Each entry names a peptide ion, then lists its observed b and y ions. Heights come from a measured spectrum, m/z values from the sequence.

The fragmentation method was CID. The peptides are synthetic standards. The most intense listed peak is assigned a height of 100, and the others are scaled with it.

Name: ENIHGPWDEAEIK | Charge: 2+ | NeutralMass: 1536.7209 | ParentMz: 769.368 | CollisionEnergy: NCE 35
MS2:
244.09 = 3 [b2]
260.20 = 10 [y2]
357.18 = 2 [b3]
389.24 = 2 [y3]
417.70 = 1 [b7^2]
460.28 = 7 [y4]
475.21 = 1 [b8^2]
494.24 = 21 [b4]
494.24 = 21 [y8^2]
522.75 = 1 [y9^2]
539.73 = 1 [b9^2]
551.26 = 11 [b5]
575.25 = 3 [b10^2]
589.32 = 26 [y5]
591.28 = 51 [y10^2]
639.77 = 6 [b11^2]
647.82 = 17 [y11^2]
648.31 = 17 [b6]
696.31 = 4 [b12^2]
704.35 = 10 [y6]
704.85 = 10 [y12^2]
834.39 = 2 [b7]
890.43 = 2 [y7]
949.42 = 17 [b8]
987.48 = 33 [y8]
1044.50 = 100 [y9]
1078.46 = 6 [b9]
1149.50 = 5 [b10]
1181.56 = 19 [y10]
1278.54 = 21 [b11]
1294.64 = 1 [y11]
1391.62 = 10 [b12]
1408.69 = 1 [y12]

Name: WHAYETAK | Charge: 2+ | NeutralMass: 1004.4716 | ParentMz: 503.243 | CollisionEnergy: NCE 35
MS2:
147.11 = 1 [y1]
218.15 = 2 [y2]
279.63 = 1 [b4^2]
306.16 = 3 [y5^2]
319.20 = 10 [y3]
324.15 = 68 [b2]
344.15 = 1 [b5^2]
395.18 = 10 [b3]
410.20 = 40 [y7^2]
430.19 = 1 [b7^2]
448.24 = 2 [y4]
558.25 = 1 [b4]
611.30 = 15 [y5]
682.34 = 100 [y6]
687.29 = 7 [b5]
788.34 = 2 [b6]
819.40 = 8 [y7]
859.37 = 6 [b7]

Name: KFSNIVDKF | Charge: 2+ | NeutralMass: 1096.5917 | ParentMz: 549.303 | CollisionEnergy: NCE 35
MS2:
166.09 = 8 [y1]
239.13 = 1 [b4^2]
276.17 = 10 [b2]
294.18 = 34 [y2]
311.18 = 1 [y5^2]
345.20 = 3 [b6^2]
363.20 = 3 [b3]
368.21 = 1 [y6^2]
402.72 = 3 [b7^2]
409.21 = 20 [y3]
411.72 = 1 [y7^2]
477.25 = 4 [b4]
485.26 = 2 [y8^2]
508.28 = 16 [y4]
590.33 = 25 [b5]
621.36 = 5 [y5]
689.40 = 58 [b6]
735.40 = 5 [y6]
804.43 = 100 [b7]
822.44 = 34 [y7]
932.52 = 29 [b8]
969.50 = 62 [y8]

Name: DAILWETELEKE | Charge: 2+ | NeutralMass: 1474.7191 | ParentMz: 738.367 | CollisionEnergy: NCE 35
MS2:
276.16 = 28 [y2]
300.16 = 26 [b3]
405.20 = 9 [y3]
413.24 = 23 [b4]
439.21 = 1 [y7^2]
518.28 = 14 [y4]
532.25 = 1 [y8^2]
588.79 = 6 [y9^2]
599.32 = 31 [b5]
645.33 = 12 [y10^2]
647.32 = 14 [y5]
664.84 = 22 [b11^2]
680.85 = 1 [y11^2]
728.36 = 17 [b6]
748.37 = 19 [y6]
829.41 = 13 [b7]
877.41 = 38 [y7]
958.45 = 17 [b8]
1063.49 = 64 [y8]
1071.54 = 24 [b9]
1176.58 = 37 [y9]
1200.58 = 100 [b10]
1289.66 = 2 [y10]
1328.67 = 20 [b11]

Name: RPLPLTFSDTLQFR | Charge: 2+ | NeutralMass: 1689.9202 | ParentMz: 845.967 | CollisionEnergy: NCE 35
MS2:
254.16 = 1 [b2]
322.19 = 1 [y2]
367.25 = 1 [b3]
413.25 = 1 [b7^2]
450.25 = 1 [y3]
464.30 = 1 [b4]
507.26 = 1 [y8^2]
514.28 = 1 [b9^2]
563.33 = 3 [y4]
564.81 = 2 [b10^2]
577.38 = 2 [b5]
614.32 = 1 [y10^2]
621.35 = 2 [b11^2]
662.85 = 5 [y11^2]
664.38 = 100 [y5]
678.43 = 1 [b6]
685.38 = 1 [b12^2]
719.39 = 1 [y12^2]
758.91 = 1 [b13^2]
767.92 = 1 [y13^2]
779.40 = 2 [y6]
825.50 = 9 [b7]
866.44 = 3 [y7]
912.53 = 2 [b8]
1013.51 = 3 [y8]
1027.56 = 79 [b9]
1114.55 = 4 [y9]
1128.60 = 4 [b10]
1227.64 = 1 [y10]
1241.69 = 7 [b11]
1324.69 = 10 [y11]
1369.75 = 7 [b12]
1437.77 = 3 [y12]
1516.82 = 6 [b13]
1534.83 = 14 [y13]

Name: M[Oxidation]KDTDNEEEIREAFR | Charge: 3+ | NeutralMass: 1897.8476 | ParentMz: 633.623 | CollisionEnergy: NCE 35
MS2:
196.09 = 1 [b3^2]
197.12 = 1 [y3^2]
246.61 = 1 [b4^2]
276.14 = 4 [b2]
304.12 = 1 [b5^2]
322.19 = 1 [y2]
339.69 = 1 [y5^2]
361.14 = 1 [b6^2]
391.16 = 3 [b3]
393.22 = 3 [y3]
396.23 = 14 [y6^2]
425.67 = 1 [b7^2]
460.75 = 4 [y7^2]
490.19 = 1 [b8^2]
492.21 = 1 [b4]
522.27 = 2 [y4]
554.71 = 1 [b9^2]
589.79 = 4 [y9^2]
607.24 = 15 [b5]
611.25 = 1 [b10^2]
646.82 = 21 [y10^2]
678.37 = 1 [y5]
689.30 = 1 [b11^2]
704.33 = 14 [y11^2]
721.28 = 1 [b6]
753.82 = 2 [b12^2]
754.85 = 54 [y12^2]
789.34 = 1 [b13^2]
791.45 = 2 [y6]
812.37 = 100 [y13^2]
850.32 = 2 [b7]
862.88 = 2 [b14^2]
876.41 = 7 [y14^2]
920.49 = 1 [y7]
979.37 = 1 [b8]
1049.54 = 1 [y8]
1108.41 = 2 [b9]
1178.58 = 1 [y9]
1221.49 = 1 [b10]
1292.62 = 1 [y10]
1577.67 = 1 [b13]

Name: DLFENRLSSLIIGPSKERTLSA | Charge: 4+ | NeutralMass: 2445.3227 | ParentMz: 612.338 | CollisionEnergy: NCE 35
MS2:
177.09 = 1 [y2]
229.12 = 23 [b2]
274.16 = 1 [y5^2]
290.17 = 1 [y3]
330.19 = 2 [y9^3]
349.19 = 1 [y10^3]
376.19 = 7 [b3]
388.19 = 10 [b6^2]
391.22 = 1 [y4]
402.73 = 7 [y7^2]
424.58 = 5 [y12^3]
444.73 = 9 [b7^2]
446.25 = 1 [y8^2]
462.28 = 4 [y13^3]
488.25 = 14 [b8^2]
491.29 = 6 [y14^3]
494.77 = 12 [y9^2]
505.23 = 8 [b4]
520.30 = 5 [y15^3]
523.29 = 100 [y10^2]
531.76 = 8 [b9^2]
547.32 = 7 [y5]
557.99 = 6 [y16^3]
579.83 = 63 [y11^2]
588.31 = 17 [b10^2]
591.00 = 13 [b16^3]
619.27 = 2 [b5]
636.37 = 43 [y12^2]
644.85 = 14 [b11^2]
648.04 = 31 [y18^3]
676.36 = 5 [y6]
686.04 = 16 [b18^3]
692.91 = 18 [y13^2]
701.39 = 21 [b12^2]
719.73 = 4 [b19^3]
729.90 = 20 [b13^2]
736.43 = 49 [y14^2]
757.42 = 15 [b20^3]
775.37 = 11 [b6]
777.77 = 4 [y21^3]
778.43 = 9 [b14^2]
779.94 = 63 [y15^2]
786.43 = 23 [b21^3]
804.46 = 21 [y7]
836.49 = 13 [y16^2]
888.46 = 3 [b7]
891.49 = 2 [y8]
914.54 = 2 [y17^2]
950.51 = 1 [b17^2]
971.56 = 1 [y18^2]
975.49 = 3 [b8]
988.54 = 1 [y9]
1028.56 = 1 [b18^2]
1045.56 = 2 [y10]
1062.52 = 3 [b9]
1109.61 = 1 [y20^2]
1135.63 = 1 [b20^2]
1158.65 = 1 [y11]
1175.61 = 3 [b10]
1271.73 = 1 [y12]
1288.69 = 1 [b11]
1401.77 = 1 [b12]
1458.80 = 1 [b13]

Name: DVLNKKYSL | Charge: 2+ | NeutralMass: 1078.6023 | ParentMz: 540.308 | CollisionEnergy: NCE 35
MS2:
215.10 = 21 [b2]
219.13 = 11 [y2]
255.65 = 1 [y4^2]
319.70 = 1 [y5^2]
328.19 = 5 [b3]
376.72 = 12 [y6^2]
382.20 = 4 [y3]
431.25 = 8 [b7^2]
433.26 = 100 [y7^2]
442.23 = 3 [b4]
474.76 = 25 [b8^2]
482.79 = 58 [y8^2]
510.29 = 14 [y4]
570.32 = 2 [b5]
638.39 = 18 [y5]
698.42 = 11 [b6]
752.43 = 40 [y6]
861.48 = 14 [b7]
865.51 = 28 [y7]
948.51 = 2 [b8]
964.58 = 1 [y8]

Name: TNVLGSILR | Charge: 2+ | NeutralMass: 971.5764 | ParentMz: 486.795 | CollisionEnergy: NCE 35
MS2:
175.12 = 4 [y1]
216.10 = 50 [b2]
244.66 = 1 [y4^2]
273.17 = 1 [y5^2]
288.20 = 6 [y2]
315.17 = 56 [b3]
379.25 = 2 [y7^2]
401.29 = 6 [y3]
428.25 = 33 [b4]
436.27 = 1 [y8^2]
545.34 = 100 [y5]
572.30 = 2 [b6]
658.42 = 92 [y6]
685.39 = 2 [b7]
757.49 = 40 [y7]
798.47 = 2 [b8]
871.54 = 1 [y8]

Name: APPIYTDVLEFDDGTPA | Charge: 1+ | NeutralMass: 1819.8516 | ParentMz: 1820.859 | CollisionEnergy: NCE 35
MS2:
542.30 = 1 [b5]
575.23 = 1 [y6]
643.34 = 1 [b6]
722.30 = 2 [y7]
758.37 = 5 [b7]
851.34 = 1 [y8]
857.44 = 12 [b8]
964.43 = 1 [y9]
970.52 = 17 [b9]
1063.49 = 3 [y10]
1099.57 = 23 [b10]
1178.52 = 1 [y11]
1246.64 = 24 [b11]
1279.57 = 1 [y12]
1361.66 = 18 [b12]
1442.63 = 1 [y13]
1476.69 = 40 [b13]
1533.71 = 9 [b14]
1555.72 = 1 [y14]
1634.76 = 100 [b15]
1652.77 = 2 [y15]
1731.81 = 3 [b16]
1749.82 = 3 [y16]